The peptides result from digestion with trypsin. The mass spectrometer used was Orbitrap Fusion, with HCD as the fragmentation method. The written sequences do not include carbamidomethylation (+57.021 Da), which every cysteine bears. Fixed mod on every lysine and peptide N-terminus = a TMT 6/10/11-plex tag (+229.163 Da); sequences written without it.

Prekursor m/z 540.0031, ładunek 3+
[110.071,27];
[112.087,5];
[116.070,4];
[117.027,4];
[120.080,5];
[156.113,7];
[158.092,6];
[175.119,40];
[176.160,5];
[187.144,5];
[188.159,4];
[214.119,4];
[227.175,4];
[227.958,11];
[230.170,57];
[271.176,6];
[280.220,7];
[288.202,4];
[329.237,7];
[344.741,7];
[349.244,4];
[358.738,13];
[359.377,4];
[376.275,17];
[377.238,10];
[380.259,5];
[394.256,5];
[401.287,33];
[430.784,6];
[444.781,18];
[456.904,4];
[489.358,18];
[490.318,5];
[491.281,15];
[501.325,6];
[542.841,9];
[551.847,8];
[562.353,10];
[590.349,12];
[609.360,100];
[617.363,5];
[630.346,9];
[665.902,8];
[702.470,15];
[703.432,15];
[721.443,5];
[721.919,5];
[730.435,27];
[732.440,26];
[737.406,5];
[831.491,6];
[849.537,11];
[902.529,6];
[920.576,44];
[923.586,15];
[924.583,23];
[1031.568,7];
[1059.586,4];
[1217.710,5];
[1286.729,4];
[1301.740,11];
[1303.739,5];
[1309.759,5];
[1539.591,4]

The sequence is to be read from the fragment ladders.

The precursor m/z of 540.0031 at charge 3+ translates to a neutral mass of 1616.987 Da.

Here is the y series, read from the C-terminus and starting from water plus a proton (19.018):
y1 175.119: +156.101 = R
y2 288.202: +113.083 = L/I
y3 401.287: +113.085 = L/I
y5 617.363: +216.076 = a gap consistent with D + T, or E + S
y7 831.491: +214.128 = a gap consistent with L/I + T
y8 902.529: +71.038 = A
y9 1031.568: +129.039 = E
From: last y ion; to: whole peptide (MH+); difference: 586.43 = K(+229.16) with the terminal +229.16

The steps fix KEA[214.128 Da][216.076 Da]LLR, where a mass stands for residues that they leave open. Any L could be I.

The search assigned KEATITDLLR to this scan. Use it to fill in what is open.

Gap 214.128 -> TI (214.132)
Gap 216.076 -> TD (216.075)
Total: 1616.987 Da calculated, 1616.987 Da from the precursor.

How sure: very strong
Fragment annotation: 609.360 = b7++, 230.170 = cleaved tag, 175.119 = y1+, 401.287 = y3+, 444.781 = b4++, 358.738 = b2++, 542.841 = b6-H2O++, 665.902 = b8++, 551.847 = b6++, 1031.568 = y9+, 501.325 = b5++, 902.529 = y8+, 158.092 = y1-NH3+, 271.176 = y2-NH3+, 831.491 = y7+, 617.363 = y5+, 112.087 = imm(R-NH3), 1217.710 = b7+, 394.256 = b3++, 288.202 = y2+